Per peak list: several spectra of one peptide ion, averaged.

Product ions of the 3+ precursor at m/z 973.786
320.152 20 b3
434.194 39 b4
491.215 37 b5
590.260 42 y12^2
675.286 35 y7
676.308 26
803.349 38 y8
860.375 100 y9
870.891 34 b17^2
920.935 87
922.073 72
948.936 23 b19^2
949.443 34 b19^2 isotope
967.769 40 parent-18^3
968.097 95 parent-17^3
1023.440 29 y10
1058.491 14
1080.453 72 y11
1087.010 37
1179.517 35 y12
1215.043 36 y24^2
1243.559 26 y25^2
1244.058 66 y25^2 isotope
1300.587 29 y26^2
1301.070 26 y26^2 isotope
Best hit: GVYNGPC[+57.0215]GTNLNHGVTVVGYGQEAAGGDR (confidence 0.90)
Modifications: carbamidomethylation on C7; Molecular formula: C122H187N39O43S; Theoretical neutral mass: 2918.3366 Da; Residues whose order the peaks leave open: G1-Y3, P6-V17, E23-R29

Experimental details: The biological source of the sample is Zea mays. Fragmentation method: CID.